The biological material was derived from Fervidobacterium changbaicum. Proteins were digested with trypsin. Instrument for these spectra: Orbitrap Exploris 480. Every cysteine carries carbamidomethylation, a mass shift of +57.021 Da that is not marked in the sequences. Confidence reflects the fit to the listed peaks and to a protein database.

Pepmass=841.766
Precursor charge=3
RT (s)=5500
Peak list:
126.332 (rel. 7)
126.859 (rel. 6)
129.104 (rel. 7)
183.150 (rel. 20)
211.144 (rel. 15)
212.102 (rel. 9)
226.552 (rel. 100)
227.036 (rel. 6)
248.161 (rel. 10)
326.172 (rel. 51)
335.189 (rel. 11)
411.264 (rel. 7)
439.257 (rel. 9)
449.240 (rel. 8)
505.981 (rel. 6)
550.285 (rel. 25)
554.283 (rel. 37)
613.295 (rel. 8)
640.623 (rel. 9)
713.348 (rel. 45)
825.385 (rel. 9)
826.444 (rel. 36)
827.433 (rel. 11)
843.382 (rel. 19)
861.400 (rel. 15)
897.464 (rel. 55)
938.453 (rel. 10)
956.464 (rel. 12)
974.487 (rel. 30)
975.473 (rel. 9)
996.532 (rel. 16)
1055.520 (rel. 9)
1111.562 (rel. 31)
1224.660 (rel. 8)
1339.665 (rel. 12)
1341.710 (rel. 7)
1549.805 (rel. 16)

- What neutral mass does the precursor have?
  Applying (m/z − 1.00728) × 3 yields 2522.276 Da.

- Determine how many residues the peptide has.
  24 amino acid residues.

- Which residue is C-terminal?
  Lysine, written K.

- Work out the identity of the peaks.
  248.161: y2 +TK; 335.189: y3 +S; 449.240: y4 +N; 550.285: y5 +T; 713.348: y6 +Y; 826.444: y7 +L; 897.464: y8 +A; 996.532: y9 +V; 1111.562: y10 +D; 1224.660: y11 +I; 1339.665: y12 +D; 1549.805: y14 +PI; 861.400: b9; 974.487: b10 +I; 129.104: y1-H2O; 212.102: b3-H2O; 613.295: b7-H2O; 843.382: b9-H2O; 956.464: b10-H2O; 183.150: internal IP-CO; 211.144: internal IP; 326.172: internal PID; 439.257: internal IPID; 554.283: internal PIDID

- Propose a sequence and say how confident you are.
  ASAAQTTTEIPIDIDVALYTNSTK 99%

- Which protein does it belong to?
  Ig-like domain (Group 3) (CBS1_04245, A0ABX5QRR5), residues 206 to 229.

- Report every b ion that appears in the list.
  b9 and b10.

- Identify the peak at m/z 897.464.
  The signal at m/z 897.464 is annotated y8: the last 8 residues (ALYTNSTK), charge 1+.